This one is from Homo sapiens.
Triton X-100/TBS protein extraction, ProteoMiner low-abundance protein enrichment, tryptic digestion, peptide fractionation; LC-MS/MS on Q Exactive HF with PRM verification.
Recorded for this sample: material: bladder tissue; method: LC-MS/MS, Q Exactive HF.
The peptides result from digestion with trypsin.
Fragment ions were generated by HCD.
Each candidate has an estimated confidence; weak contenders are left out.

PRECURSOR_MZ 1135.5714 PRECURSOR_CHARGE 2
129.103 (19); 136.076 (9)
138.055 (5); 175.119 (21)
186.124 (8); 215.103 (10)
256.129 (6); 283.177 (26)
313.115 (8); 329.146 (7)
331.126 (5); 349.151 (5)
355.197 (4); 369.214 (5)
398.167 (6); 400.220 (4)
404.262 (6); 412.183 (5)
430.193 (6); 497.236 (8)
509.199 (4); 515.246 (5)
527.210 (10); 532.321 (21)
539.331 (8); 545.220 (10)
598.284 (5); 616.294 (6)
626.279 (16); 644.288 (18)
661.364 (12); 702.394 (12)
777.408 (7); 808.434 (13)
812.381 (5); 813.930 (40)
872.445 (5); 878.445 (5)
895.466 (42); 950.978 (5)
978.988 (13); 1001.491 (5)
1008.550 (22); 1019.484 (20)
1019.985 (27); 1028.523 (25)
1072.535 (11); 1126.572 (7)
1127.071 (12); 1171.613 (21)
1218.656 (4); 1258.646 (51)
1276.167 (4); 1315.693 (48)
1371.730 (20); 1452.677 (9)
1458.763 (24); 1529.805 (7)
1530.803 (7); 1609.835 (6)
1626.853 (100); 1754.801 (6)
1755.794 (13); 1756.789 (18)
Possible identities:
#1 VDVGGSEPASLSYLSFEGATKR (0.99)
Elemental formula: C99H156N26O35 | Error: +2.5 ppm | Species: Homo sapiens | Order taken from the database: V1-D2, G4-S6, G18-A19, T20-K21
Fragment assignments: 1626.853: y15, 1258.646: y11, 895.466: y8, 813.930: y15++, 1028.523: y20++, 1458.763: y13, 1008.550: y9, 1171.613: y10, 175.119: y1, 532.321: y5, 1371.730: y12, 644.288: b7, 626.279: b7-H2O, 808.434: y7, 978.988: y19++, 1127.071: p-H2O++ iso1, 661.364: y6, 215.103: b2, 136.076: Imm-Y, 497.236: b6-H2O, 1530.803: y14 iso1, 329.146: int(DVGG), 1126.572: p-H2O++, 1529.805: y14, 404.262: y3, 256.129: int(PAS), 1609.835: y15-NH3, 616.294: a7, 812.381: b9, 515.246: b6, 878.445: y16++, 369.214: int(PASL), 331.126: int(GGSE)